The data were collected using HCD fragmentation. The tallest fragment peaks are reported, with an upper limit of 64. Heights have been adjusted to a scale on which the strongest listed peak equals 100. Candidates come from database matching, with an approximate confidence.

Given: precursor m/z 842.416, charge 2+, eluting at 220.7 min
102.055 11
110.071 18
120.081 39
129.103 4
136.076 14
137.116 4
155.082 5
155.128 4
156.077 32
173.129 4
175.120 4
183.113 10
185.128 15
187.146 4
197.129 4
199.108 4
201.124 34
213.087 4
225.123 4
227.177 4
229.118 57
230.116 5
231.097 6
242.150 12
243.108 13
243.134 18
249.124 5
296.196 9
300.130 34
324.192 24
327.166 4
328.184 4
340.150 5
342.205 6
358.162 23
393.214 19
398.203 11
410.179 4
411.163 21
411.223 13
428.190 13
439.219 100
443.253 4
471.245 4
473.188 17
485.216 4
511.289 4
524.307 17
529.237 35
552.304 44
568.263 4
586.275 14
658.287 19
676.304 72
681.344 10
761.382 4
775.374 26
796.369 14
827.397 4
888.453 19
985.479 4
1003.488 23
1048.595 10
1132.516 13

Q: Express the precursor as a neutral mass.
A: 1682.817 Da, obtained as 2 × (m/z − 1.00728).

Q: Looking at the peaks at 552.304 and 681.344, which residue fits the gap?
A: For a gap of 129.040, the match is glutamate (E), with residue mass 129.043.

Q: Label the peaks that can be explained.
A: 156.077 y(1) +H | 243.108 y(2) +S | 300.130 y(3) +G | 428.190 y(4) +Q | 529.237 y(5) +T | 676.304 y(6) +F | 775.374 y(7) +V | 888.453 y(8) +L | 1003.488 y(9) +D | 1132.516 y(10) +E | 324.192 b(3) +[Gln->pyro-Glu]-QVL | 439.219 b(4) +D | 552.304 b(5) +L | 681.344 b(6) +E | 796.369 b(7) +D | 410.179 y(4)-H2O | 411.163 y(4)-NH3 | 985.479 y(9)-H2O | 183.113 a(2) | 296.196 a(3) | 411.223 a(4) | 524.307 a(5) | 201.124 internal LD-CO | 225.123 internal LE-H2O | 229.118 internal LD | 230.116 internal TQ | 243.134 internal LE | 249.124 internal FT | 328.184 internal VLD | 340.150 internal DLE-H2O | 342.205 internal LDL | 358.162 internal DLE | 471.245 internal LDLE | 473.188 internal DLED | 102.055 imm. E | 110.071 imm. H | 120.081 imm. F

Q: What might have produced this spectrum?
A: [Gln->pyro-Glu]-QVLDLEDLVFTQGSH
Probability: 99%